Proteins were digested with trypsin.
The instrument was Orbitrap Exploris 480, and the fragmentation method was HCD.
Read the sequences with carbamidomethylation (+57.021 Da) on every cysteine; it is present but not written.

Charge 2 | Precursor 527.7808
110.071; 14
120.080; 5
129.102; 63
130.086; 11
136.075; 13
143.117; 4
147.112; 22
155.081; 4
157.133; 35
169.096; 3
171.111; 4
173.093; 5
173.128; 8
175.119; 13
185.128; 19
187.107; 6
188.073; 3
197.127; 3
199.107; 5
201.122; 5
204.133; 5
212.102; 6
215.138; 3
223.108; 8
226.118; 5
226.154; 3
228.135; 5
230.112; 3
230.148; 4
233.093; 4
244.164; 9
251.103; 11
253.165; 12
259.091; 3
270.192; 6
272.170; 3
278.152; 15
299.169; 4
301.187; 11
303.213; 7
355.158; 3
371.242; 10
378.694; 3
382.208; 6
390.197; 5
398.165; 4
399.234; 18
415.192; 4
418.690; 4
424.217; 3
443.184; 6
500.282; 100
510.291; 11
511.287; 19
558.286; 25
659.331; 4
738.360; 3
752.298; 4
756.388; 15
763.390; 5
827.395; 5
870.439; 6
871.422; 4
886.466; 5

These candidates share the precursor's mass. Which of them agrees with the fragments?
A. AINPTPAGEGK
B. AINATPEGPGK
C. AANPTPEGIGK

Answer: A

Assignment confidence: near certain, 99%
Peak assignments: 147.112 [y1], 204.133 [y2], 390.197 [y4], 558.286 [y6], 659.331 [y7], 756.388 [y8], 378.694 [y8^2], 870.439 [y9], 185.128 [b2], 299.169 [b3], 129.102 [y1-H2O], 130.086 [y1-NH3], 187.107 [y2-NH3], 157.133 [a2], 226.118 [int PAG], 355.158 [int PAGE], 424.217 [int PTPAG]